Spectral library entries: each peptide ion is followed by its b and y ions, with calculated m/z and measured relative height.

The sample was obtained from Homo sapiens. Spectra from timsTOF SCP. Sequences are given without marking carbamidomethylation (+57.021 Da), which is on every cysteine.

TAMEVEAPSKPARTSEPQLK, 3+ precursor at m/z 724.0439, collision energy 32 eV
260.197 0.70 [y2]
433.175 0.74 [b4]
485.308 0.42 [y4]
532.244 0.55 [b5]
661.286 0.49 [b6]
719.904 1.00 [y13(2+)]
732.323 0.49 [b7]
755.423 0.76 [y14(2+)]
819.944 0.64 [y15(2+)]
934.000 0.65 [y17(2+)]
999.520 0.54 [y18(2+)]

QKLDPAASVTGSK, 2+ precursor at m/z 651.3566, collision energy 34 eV
234.145 0.79 [y2]
257.161 0.46 [b2]
291.166 0.61 [y3]
370.245 0.77 [b3]
392.214 0.67 [y4]
485.272 0.59 [b4]
491.282 0.43 [y5]
578.314 0.48 [y6]
649.352 0.56 [y7]
653.362 0.52 [b6]
720.389 0.51 [y8]
724.399 0.39 [b7]
817.441 1.00 [y9]
910.499 0.46 [b9]
932.468 0.52 [y10]
1045.552 0.51 [y11]
1068.568 0.33 [b11]

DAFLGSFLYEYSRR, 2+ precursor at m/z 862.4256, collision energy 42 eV
334.140 0.91 [b3]
418.252 0.62 [y3]
447.224 0.86 [b4]
581.315 1.00 [y4]
738.346 0.50 [b7]

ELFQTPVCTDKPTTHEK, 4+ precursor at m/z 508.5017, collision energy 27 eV
243.134 0.76 [b2]
276.155 0.78 [y2]
356.685 0.83 [y6(2+)]
413.214 0.56 [y3]
420.732 0.70 [y7(2+)]
478.246 0.84 [y8(2+)]
518.261 0.92 [b4]
528.770 0.76 [y9(2+)]
608.785 0.58 [y10(2+)]
615.310 0.52 [y5]
619.309 0.48 [b5]
658.319 0.84 [y11(2+)]
706.846 0.63 [y12(2+)]
708.845 0.86 [b12(2+)]
712.362 1.00 [y6]
716.361 0.37 [b6]
757.369 0.56 [y13(2+)]
815.430 0.41 [b7]
840.457 0.13 [y7]
955.484 0.33 [y8]
1056.532 0.27 [y9]